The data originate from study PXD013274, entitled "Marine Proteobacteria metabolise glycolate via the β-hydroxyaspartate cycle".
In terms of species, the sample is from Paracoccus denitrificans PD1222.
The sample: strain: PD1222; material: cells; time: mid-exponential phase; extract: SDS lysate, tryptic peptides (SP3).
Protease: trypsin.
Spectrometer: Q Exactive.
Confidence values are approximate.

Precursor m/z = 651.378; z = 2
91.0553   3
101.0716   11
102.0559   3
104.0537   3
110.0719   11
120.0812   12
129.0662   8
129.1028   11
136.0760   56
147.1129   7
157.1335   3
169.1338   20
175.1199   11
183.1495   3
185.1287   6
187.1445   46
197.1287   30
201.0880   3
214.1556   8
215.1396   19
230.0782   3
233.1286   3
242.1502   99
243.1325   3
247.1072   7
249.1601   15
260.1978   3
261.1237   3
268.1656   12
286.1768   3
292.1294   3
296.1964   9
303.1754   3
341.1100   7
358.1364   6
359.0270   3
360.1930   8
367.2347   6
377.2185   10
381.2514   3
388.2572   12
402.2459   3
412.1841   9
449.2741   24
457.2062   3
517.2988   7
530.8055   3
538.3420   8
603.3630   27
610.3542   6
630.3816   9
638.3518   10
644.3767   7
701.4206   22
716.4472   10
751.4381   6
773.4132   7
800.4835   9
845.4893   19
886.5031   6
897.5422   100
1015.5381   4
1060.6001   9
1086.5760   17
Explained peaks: 147.1129 = y1, 260.1978 = y2, 388.2572 = y4, 517.2988 = y5, 630.3816 = y6, 701.4206 = y7, 800.4835 = y8, 897.5422 = y9, 449.2741 = y9++, 1060.6001 = y10, 530.8055 = y10++, 129.0662 = b2, 242.1502 = b3, 129.1028 = y1-H2O, 101.0716 = a2, 214.1556 = a3, 157.1335 = internal AL-CO, 169.1338 = internal PV-CO, 185.1287 = internal AL, 197.1287 = internal PV, 215.1396 = internal LE-CO, 233.1286 = internal YP-CO, 243.1325 = internal LE, 261.1237 = internal YP, 268.1656 = internal PVA, 360.1930 = internal YPV, 381.2514 = internal PVAL, 102.0559 = E immonium, 136.0760 = Y immonium
Peptide call: GALYPVALEGALK
Assignment confidence: 99%
Cleavages seen: 10 of 12; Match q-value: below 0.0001; Source protein: Glutamine--fructose-6-phosphate aminotransferase [isomerizing] (glmS, A1AZN7); Residues whose order the peaks leave open: G1-A2, G10-A11
Probable second peptide in the scan: AGDNVEIPAFLR [z=2] - 175.1199 = y1, 358.1364 = b4, 457.2062 = b5, 603.3630 = y5, 716.4472 = y6, 845.4893 = y7